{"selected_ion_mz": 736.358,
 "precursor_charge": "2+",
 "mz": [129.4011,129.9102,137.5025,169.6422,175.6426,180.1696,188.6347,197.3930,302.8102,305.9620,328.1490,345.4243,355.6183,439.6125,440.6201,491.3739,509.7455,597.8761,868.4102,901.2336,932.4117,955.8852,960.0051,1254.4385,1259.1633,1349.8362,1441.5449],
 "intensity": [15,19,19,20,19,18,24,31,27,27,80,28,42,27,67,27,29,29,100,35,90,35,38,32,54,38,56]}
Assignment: TPELVPESAEPM[Oxidation]R (uncertain)
Fragment annotation:
868.4102	y8-64
932.4117	y8
328.1490	b3

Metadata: The biological source of the sample is Arabidopsis thaliana. Conditions of this sample: strain: Col-0; extract: anti-YFP co-immunoprecipitate. Enzyme used for proteolysis: trypsin. Spectrometer: Q Exactive. Multiply charged fragments may be listed at their singly charged m/z, since the data were charge-deconvoluted.